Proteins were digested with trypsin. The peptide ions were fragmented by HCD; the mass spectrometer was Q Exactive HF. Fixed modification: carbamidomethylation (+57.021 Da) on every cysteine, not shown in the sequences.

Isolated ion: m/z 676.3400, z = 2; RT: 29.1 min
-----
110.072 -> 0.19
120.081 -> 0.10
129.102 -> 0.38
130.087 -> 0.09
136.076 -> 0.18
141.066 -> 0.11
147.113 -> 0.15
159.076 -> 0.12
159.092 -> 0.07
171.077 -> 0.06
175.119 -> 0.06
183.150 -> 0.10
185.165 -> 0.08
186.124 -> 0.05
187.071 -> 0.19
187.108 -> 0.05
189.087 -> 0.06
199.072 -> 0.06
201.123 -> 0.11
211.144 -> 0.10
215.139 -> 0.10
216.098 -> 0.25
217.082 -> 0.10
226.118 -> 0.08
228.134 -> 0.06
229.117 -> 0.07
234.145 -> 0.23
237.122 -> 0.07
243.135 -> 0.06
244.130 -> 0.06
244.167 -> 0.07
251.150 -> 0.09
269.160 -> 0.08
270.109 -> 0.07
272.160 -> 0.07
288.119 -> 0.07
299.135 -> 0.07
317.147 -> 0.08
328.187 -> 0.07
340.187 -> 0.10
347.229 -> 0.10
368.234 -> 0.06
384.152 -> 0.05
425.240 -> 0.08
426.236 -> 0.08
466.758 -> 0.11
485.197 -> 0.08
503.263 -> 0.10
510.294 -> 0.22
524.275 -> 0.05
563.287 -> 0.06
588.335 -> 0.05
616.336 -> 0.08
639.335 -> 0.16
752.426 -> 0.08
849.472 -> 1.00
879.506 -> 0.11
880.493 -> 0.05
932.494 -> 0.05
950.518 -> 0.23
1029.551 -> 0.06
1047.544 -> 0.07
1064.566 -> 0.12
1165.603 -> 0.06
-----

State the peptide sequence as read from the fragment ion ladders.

The precursor is at m/z 676.3400, its charge is 2+, and its neutral mass is 1350.665 Da.

The y ions, taken from the C-terminus, build up from water plus a proton (19.018):
y1 147.113: +128.095 = K
y2 234.145: +87.032 = S
y3 347.229: +113.084 = L/I
y4 510.294: +163.065 = Y
y5 639.335: +129.041 = E
y6 752.426: +113.091 = L/I
y7 849.472: +97.046 = P
y8 950.518: +101.046 = T
y9 1064.566: +114.048 = N
y10 1165.603: +101.037 = T
MH+ exceeds the last y ion by 186.07, corresponding to possibly W, or A + D, or E + G

b series, N-terminal end first, starting from the mass of a proton (1.007):
b ion 187.071: +186.064 = possibly W, or A + D, or E + G
b ion 288.119: +101.048 = T

These singly charged ions give only part of the sequence: [gap 186.064]TNTPLEYLSK. L = Leu or Ile.

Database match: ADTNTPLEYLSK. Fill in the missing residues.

186.064: AD, 186.064 by calculation
Its calculated mass is 1350.667 Da, and the precursor gives 1350.665.

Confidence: 0.99
What each peak is:
  849.472 y7+
  129.102 y1-H2O+
  216.098 int(TN)
  950.518 y8+
  234.145 y2+
  510.294 y4+
  187.071 b2+
  136.076 imm. Y
  639.335 y5+
  147.113 y1+
  159.076 a2+
  1064.566 y9+
  201.123 int(LS)
  466.758 y8-H2O++
  217.082 int(DT)
  347.229 y3+
  340.187 int(PLE)
  211.144 int(PL)
  215.139 int(LE-CO)
  183.150 int(PL-CO)
  130.087 y1-NH3+
  752.426 y6+
  616.336 int(PLEYL)
  485.197 b5-H2O+
  425.240 y7++
  317.147 int(TNT)
  426.236 int(NTPL)
  1047.544 y9-NH3+
  288.119 b3+
  270.109 b3-H2O+
  299.135 int(TNT-H2O)
  189.087 int(DT-CO)
  1165.603 y10+
  243.135 int(LE)
  199.072 int(DT-H2O)
  384.152 b4-H2O+
  524.275 y9-NH3++